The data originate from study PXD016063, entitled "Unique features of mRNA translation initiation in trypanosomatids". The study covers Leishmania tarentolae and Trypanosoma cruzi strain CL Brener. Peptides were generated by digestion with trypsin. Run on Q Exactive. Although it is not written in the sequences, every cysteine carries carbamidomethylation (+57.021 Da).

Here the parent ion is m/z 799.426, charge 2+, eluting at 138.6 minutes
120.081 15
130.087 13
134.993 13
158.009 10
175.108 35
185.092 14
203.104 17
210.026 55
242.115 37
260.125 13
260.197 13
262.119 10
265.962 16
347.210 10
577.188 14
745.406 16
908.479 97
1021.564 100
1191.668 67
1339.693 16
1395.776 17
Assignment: TTGFGLIYDDLAALK
Confidence: almost certain
Modifications: none | Chemical formula: C74H116N16O23 | Explained intensity: 77% | Backbone bonds with an ion: 7 of 14 | Protein: 40S ribosomal protein S24 (Tc00.1047053507681.150, Q4DW38) | Protein positions: 76-90 | Taxon: Trypanosoma cruzi | Residues whose order the peaks leave open: G5-L6, D9-A13, L14-K15
Fragment annotation:
120.08,imm(F)
130.09,y1-17
175.11,a2
185.09,b2-18
203.10,b2
242.12,b3-18
260.13,b3
260.20,y2
262.12,internal-GFG
745.41,y7
908.48,y8
1021.56,y9
1191.67,y11
1395.78,y13